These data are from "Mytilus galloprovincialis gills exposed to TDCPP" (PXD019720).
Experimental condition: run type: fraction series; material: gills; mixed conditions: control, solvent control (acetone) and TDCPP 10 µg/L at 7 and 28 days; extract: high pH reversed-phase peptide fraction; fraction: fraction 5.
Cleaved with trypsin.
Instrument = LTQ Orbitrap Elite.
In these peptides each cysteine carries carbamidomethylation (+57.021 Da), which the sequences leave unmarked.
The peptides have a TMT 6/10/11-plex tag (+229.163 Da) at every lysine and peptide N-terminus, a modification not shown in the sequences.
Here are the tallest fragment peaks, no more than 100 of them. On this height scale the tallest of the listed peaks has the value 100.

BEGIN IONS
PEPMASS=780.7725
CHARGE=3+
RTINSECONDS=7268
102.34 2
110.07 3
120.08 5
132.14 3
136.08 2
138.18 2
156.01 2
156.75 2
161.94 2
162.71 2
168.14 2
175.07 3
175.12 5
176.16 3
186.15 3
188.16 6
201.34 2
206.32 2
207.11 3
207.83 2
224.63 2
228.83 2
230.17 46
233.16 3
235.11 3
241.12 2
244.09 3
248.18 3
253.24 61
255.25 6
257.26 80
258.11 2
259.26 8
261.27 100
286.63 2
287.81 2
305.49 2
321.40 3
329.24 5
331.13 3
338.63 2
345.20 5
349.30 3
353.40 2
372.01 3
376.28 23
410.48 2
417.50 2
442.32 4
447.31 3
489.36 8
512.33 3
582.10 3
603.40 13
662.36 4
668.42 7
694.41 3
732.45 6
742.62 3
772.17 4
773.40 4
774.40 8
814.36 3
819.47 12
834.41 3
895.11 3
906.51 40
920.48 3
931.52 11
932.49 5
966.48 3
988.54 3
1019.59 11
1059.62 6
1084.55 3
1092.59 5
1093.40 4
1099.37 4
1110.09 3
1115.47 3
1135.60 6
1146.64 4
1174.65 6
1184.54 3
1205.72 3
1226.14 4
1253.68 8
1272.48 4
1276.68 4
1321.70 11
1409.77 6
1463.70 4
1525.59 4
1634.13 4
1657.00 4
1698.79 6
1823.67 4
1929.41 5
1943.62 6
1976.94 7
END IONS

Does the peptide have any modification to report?
None to report.

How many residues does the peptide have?
15 residues.

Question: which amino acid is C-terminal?
Lysine [K].

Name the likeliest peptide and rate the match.
DNKDGVSFISSENLK
Probability: 99%
Alternative assignments: nothing close

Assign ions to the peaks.
imm(F) 120.08, tag ion 230.17, internal SEN 331.13, b1 345.20, y1 376.28, y2 489.36, y3 603.40, y4 732.45, y5 819.47, y6 906.51, b4 931.52, b5 988.54, y7 1019.59, a7 1146.64, b7 1174.65, y9 1253.68, b8 1321.70, y11 1409.77

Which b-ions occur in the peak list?
b1, b4, b5, b7 and b8.

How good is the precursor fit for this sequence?
Against the calculated m/z of 780.7720, the error is +0.7 ppm.

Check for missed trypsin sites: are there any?
No cut occurred after K3, so the count is 1.